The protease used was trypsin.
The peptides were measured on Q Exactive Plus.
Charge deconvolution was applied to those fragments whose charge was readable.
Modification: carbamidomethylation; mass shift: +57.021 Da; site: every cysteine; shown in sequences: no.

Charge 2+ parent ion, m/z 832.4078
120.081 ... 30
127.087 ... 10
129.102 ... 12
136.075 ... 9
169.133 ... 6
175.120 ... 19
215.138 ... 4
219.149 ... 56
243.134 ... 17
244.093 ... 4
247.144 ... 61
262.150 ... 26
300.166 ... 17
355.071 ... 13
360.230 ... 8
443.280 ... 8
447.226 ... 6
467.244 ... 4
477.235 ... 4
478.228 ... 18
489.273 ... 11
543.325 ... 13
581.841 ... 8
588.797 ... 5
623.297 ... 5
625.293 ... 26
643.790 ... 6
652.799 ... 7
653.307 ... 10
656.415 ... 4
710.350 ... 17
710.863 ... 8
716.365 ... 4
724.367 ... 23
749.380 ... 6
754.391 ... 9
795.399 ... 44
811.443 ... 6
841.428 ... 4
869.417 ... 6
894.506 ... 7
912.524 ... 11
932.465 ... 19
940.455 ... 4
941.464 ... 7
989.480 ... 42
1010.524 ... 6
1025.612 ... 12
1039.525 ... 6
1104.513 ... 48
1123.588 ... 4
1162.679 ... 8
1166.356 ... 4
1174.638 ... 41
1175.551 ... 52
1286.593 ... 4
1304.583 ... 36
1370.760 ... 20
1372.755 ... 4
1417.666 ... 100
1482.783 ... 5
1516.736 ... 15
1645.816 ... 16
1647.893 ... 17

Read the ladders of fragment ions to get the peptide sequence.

The precursor at m/z 832.4078, charge 2+, has a neutral mass of 1662.801 Da.

For the y series, read from the C-terminus and start from water plus a proton (19.018):
y1 175.120: +156.102 = R
y2 262.150: +87.030 = S
y4 478.228: +216.078 = maybe D + T, or E + S; order not shown
y5 625.293: +147.065 = F
y6 724.367: +99.074 = V
y7 795.399: +71.032 = A
y8 932.465: +137.066 = H
y9 989.480: +57.015 = G
y10 1104.513: +115.033 = D
y11 1175.551: +71.038 = A
y12 1304.583: +129.032 = E
y13 1417.666: +113.083 = L/I
y14 1516.736: +99.070 = V
How far from the last y ion to MH+? 147.07 = F

From a start of one proton (1.007), the b ions read from the N-terminal end:
b2 247.144: +246.137 = maybe F + V; order not shown
b3 360.230: +113.086 = L/I
b4 489.273: +129.043 = E
b 869.417: +380.144 = unidentified residues
b 940.455: +71.038 = A
b 1039.525: +99.070 = V

Putting the steps together: FVLEADGHAVF(216.078 Da)SR. This is not a full sequence. I and L are not distinguished.

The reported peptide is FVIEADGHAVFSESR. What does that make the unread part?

216.078: SE, 216.075 by calculation
The whole peptide comes to 1662.800 Da, against 1662.801 measured.

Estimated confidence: 0.99
Explained peaks: 175.12: y(1), 262.15: y(2), 478.23: y(4), 625.29: y(5), 724.37: y(6), 795.40: y(7), 932.47: y(8), 989.48: y(9), 1104.51: y(10), 1175.55: y(11), 1304.58: y(12), 652.80: y(12)²⁺, 1417.67: y(13), 1516.74: y(14), 247.14: b(2), 360.23: b(3), 489.27: b(4), 869.42: b(8), 940.46: b(9), 1039.53: b(10), 1286.59: y(12)-H2O, 643.79: y(12)-H2O²⁺, 219.15: a(2), 841.43: a(8), 215.14: internal IE-CO, 243.13: internal IE, 244.09: internal ADG, 120.08: immonium F, 653.31: y(12)²⁺+i